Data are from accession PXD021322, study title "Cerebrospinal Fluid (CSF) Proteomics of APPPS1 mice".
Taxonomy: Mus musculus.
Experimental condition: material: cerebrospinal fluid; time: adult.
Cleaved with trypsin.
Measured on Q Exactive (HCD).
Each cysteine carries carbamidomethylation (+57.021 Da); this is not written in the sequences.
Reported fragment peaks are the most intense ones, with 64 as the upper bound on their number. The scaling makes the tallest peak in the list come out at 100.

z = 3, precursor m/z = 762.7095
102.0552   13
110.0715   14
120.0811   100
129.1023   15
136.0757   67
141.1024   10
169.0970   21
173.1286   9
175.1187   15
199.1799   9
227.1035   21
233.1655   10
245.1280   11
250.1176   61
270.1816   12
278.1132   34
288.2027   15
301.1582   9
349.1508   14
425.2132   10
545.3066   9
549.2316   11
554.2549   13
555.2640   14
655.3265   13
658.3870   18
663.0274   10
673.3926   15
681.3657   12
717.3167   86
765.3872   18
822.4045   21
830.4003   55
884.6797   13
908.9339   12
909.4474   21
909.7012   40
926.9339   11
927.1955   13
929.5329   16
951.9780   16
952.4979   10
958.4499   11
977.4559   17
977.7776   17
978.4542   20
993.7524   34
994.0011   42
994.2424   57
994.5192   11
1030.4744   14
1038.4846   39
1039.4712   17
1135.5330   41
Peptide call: NYAEAKDVFLGTFLYEYSR
Probability: 99%
Other possibilities: none
Modified residues: none
Chemical formula: C107H152N24O32
Measured neutral mass: 2285.107 Da
Residues the ladder does not order: N1-Y2, E4-A5, K6-F9, G11-T12, Y17-S18
Peak annotations:
102.0552   13 <E immonium>
110.0715   14 <none>
120.0811   100 <F immonium>
129.1023   15 <none>
136.0757   67 <Y immonium>
141.1024   10 <none>
169.0970   21 <none>
173.1286   9 <none>
175.1187   15 <y(1)>
199.1799   9 <none>
227.1035   21 <none>
233.1655   10 <none>
245.1280   11 <y(2)-NH3>
250.1176   61 <a(2)>
270.1816   12 <none>
278.1132   34 <b(2)>
288.2027   15 <none>
301.1582   9 <none>
349.1508   14 <b(3)>
425.2132   10 <y(3)>
545.3066   9 <none>
549.2316   11 <b(5)>
554.2549   13 <y(4)>
555.2640   14 <none>
655.3265   13 <b(12)++>
658.3870   18 <none>
663.0274   10 <none>
673.3926   15 <none>
681.3657   12 <none>
717.3167   86 <y(5)>
765.3872   18 <none>
822.4045   21 <none>
830.4003   55 <y(6)>
884.6797   13 <none>
908.9339   12 <none>
909.4474   21 <none>
909.7012   40 <none>
926.9339   11 <none>
927.1955   13 <none>
929.5329   16 <none>
951.9780   16 <none>
952.4979   10 <none>
958.4499   11 <none>
977.4559   17 <none>
977.7776   17 <none>
978.4542   20 <none>
993.7524   34 <none>
994.0011   42 <none>
994.2424   57 <none>
994.5192   11 <none>
1030.4744   14 <none>
1038.4846   39 <b(9)>
1039.4712   17 <none>
1135.5330   41 <y(9)>